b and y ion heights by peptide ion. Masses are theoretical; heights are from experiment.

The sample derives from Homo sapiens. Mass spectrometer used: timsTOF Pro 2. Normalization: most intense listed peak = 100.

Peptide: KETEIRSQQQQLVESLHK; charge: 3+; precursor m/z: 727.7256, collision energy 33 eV
284.1717 54 "y2+"
484.2878 37 "y4+"
541.3036 87 "y9++"
601.3192 17 "b5+"
605.3329 100 "y10++"
613.3304 43 "y5+"
614.8177 60 "b10++"
712.3988 72 "y6+"
790.9288 75 "y13++"
825.4828 43 "y7+"
844.4523 49 "b7+"
847.4708 43 "y14++"
849.4445 65 "b14++"
949.5025 31 "b16++"
953.5414 72 "y8+"
962.5160 48 "y16++"
972.5109 7 "b8+"
1018.0320 21 "b17++"
1027.0372 46 "y17++"
1081.6000 43 "y9+"
1100.5695 25 "b9+"

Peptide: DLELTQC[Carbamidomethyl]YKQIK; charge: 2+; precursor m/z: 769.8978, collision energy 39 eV
358.1609 100 "b3+"
388.2554 33 "y3+"
679.4138 31 "y5+"
839.4444 30 "y6+"
967.5030 34 "y7+"
1068.5507 20 "y8+"
1151.5402 18 "b9+"
1181.6348 49 "y9+"
1310.6772 28 "y10+"
1392.6827 12 "b11+"

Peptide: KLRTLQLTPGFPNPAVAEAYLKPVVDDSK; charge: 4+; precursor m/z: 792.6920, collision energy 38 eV
234.1448 35 "y2+"
370.7425 23 "b6++"
427.2845 100 "b7++"
464.1987 35 "y4+"
477.8084 57 "b8++"
526.3348 39 "b9++"
554.8455 44 "b10++"
628.3797 60 "b11++"
676.9061 53 "b12++"
682.3588 9 "y12++"
717.8774 25 "y13++"
740.4777 27 "b6+"
759.3883 32 "y7+"
767.4116 39 "y14++"
802.9302 35 "y15++"
817.9725 45 "b15++"
851.4565 44 "y16++"
853.5618 36 "b7+"
908.4780 33 "y17++"
954.6095 41 "b8+"
957.0044 57 "y18++"
967.5466 23 "b18++"
1000.5673 17 "y9+"
1030.5386 37 "y19++"
1059.0493 39 "y20++"
1107.5757 45 "y21++"
1108.6837 29 "b10+"
1234.6677 27 "y11+"
1253.7126 13 "b23++"
1255.7521 30 "b11+"
1434.7474 32 "y13+"
1466.8478 10 "b13+"

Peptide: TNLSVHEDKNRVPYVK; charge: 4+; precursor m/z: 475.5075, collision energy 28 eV
381.2371 39 "y6++"
502.3060 73 "y8++"
506.2973 40 "y4+"
512.7565 73 "b9++"
605.3657 36 "y5+"
624.3408 100 "y10++"
647.8286 87 "b11++"
692.8702 73 "y11++"
742.4044 35 "y12++"
745.8892 77 "b13++"
761.4669 44 "y6+"
785.9205 58 "y13++"
842.4625 6 "y14++"
1003.6047 16 "y8+"
1118.6317 15 "y9+"
1247.6743 23 "y10+"

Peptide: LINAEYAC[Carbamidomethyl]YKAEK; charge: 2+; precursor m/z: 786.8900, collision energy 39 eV
276.1554 95 "y2+"
341.2183 96 "b3+"
412.2554 100 "b4+"
475.2875 75 "y4+"
798.3815 99 "y6+"
869.4186 65 "y7+"
1032.4819 52 "y8+"
1161.5245 66 "y9+"
1226.5874 61 "b10+"
1232.5616 52 "y10+"
1297.6245 50 "b11+"
1346.6045 10 "y11+"

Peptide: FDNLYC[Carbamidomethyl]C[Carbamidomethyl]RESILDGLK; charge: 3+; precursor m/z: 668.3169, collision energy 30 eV
263.1026 22 "b2+"
317.2183 13 "y3+"
377.1456 21 "b3+"
437.7477 16 "y8++"
490.2296 7 "b4+"
515.7982 22 "y9++"
545.3293 15 "y5+"
595.8135 1 "y10++"
653.2930 5 "b5+"
658.4134 15 "y6+"
673.2686 3 "b10++"
675.8289 20 "y11++"
745.4454 5 "y7+"
757.3605 100 "y12++"
813.3236 3 "b6+"
813.9025 40 "y13++"
843.8661 12 "b13++"
870.9240 35 "y14++"
872.3769 11 "b14++"
928.4375 29 "y15++"
928.9189 2 "b15++"